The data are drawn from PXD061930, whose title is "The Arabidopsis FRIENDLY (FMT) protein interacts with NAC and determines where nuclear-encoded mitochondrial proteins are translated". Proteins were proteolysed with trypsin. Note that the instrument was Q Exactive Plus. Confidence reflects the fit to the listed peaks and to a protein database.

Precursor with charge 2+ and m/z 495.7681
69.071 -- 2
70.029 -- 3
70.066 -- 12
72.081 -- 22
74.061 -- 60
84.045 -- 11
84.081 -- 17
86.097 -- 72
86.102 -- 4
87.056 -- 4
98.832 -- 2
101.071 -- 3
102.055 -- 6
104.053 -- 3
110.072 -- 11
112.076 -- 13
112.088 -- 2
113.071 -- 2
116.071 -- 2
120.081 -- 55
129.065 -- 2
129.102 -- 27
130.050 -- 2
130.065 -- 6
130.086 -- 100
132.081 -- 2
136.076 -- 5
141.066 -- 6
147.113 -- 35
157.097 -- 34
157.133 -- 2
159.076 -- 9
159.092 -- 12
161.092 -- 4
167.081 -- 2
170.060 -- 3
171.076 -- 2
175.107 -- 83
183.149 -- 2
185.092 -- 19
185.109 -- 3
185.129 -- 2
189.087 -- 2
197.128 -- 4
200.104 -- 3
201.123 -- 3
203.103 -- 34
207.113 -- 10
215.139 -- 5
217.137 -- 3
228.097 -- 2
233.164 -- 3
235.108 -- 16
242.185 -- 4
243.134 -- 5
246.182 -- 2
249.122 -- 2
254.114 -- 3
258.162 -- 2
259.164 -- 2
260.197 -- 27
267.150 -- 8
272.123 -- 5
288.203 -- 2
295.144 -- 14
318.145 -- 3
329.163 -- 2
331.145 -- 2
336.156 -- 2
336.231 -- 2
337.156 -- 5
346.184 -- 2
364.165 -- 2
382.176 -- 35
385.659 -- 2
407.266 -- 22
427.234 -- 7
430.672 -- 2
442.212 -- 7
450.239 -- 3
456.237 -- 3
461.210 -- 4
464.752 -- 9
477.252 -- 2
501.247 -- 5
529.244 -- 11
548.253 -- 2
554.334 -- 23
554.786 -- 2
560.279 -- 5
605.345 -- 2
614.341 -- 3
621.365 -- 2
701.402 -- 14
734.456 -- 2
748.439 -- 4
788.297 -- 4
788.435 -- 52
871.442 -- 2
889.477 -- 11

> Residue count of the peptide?
8 amino acid residues.

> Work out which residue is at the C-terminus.
K, lysine.

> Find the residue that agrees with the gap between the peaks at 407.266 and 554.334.
A residue mass of 147.068, that of phenylalanine (F), matches the observed gap of 147.068.

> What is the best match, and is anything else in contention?
TTSFFFLK
Posterior probability: 0.99

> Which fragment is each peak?
74.061: a1; 84.081: Imm-K-17; 86.097: Imm-L/I; 120.081: Imm-F; 129.102: y1-18; 130.086: y1-17; 147.113: y1; 161.092: int(TS-28); 171.076: int(TS-18); 175.107: a2; 185.092: b2-18; 189.087: int(TS); 203.103: b2; 207.113: int(SF-28); 235.108: int(SF); 242.185: y2-18; 260.197: y2; 267.150: int(FF-28); 272.123: b3-18; 295.144: int(FF); 318.145: int(TSF-18); 336.156: int(TSF); 364.165: int(SFF-18); 382.176: int(SFF); 407.266: y3; 442.212: int(FFF); 529.244: int(SFFF); 554.334: y4; 701.402: y5; 788.435: y6; 889.477: y7

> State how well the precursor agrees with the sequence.
By calculation the m/z is 495.7684, which means an error of -0.6 ppm.

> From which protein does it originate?
Nonsense-mediated mRNA decay factor SMG7-like (SMG7L, Q9FZ99), residues 277 to 284; the same sequence is also encoded elsewhere (other genes: 3).

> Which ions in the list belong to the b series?
b2.

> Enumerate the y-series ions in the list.
y1, y2, y3, y4, y5, y6 and y7.